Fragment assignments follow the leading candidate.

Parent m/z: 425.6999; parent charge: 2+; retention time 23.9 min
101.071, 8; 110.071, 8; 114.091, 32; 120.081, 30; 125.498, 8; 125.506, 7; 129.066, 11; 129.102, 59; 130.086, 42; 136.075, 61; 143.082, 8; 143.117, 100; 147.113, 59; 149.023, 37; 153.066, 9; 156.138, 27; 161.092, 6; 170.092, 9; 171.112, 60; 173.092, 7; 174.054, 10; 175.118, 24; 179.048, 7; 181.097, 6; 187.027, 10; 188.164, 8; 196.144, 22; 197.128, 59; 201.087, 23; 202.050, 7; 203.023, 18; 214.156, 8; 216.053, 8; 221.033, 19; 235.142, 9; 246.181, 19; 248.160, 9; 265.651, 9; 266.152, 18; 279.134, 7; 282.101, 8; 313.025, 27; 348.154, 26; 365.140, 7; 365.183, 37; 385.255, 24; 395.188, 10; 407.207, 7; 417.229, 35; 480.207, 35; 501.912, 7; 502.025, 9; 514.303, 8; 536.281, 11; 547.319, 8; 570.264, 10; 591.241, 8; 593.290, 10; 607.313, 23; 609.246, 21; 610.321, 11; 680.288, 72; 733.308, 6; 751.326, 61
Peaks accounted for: 147.113: y1; 365.183: y2; 480.207: y3; 609.246: y4; 680.288: y5; 751.326: y6; 171.112: b2; 129.102: y1-H2O; 130.086: y1-NH3; 348.154: y2-NH3; 591.241: y4-H2O; 733.308: y6-H2O; 143.117: a2; 214.156: a3
ID: VAAEDW[+31.9898]K (90%)
Elemental formula: C37H55N9O14; Share of listed intensity explained: 43%; Backbone bonds with an ion: 6 of 6

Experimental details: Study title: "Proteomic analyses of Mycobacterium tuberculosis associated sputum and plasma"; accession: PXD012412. Species in the dataset: Mycobacterium tuberculosis and Homo sapiens. Recorded for this sample: material: blood plasma; extract: FASP tryptic digest. The proteins underwent trypsin digestion. MS/MS on Q Exactive, fragmentation by HCD.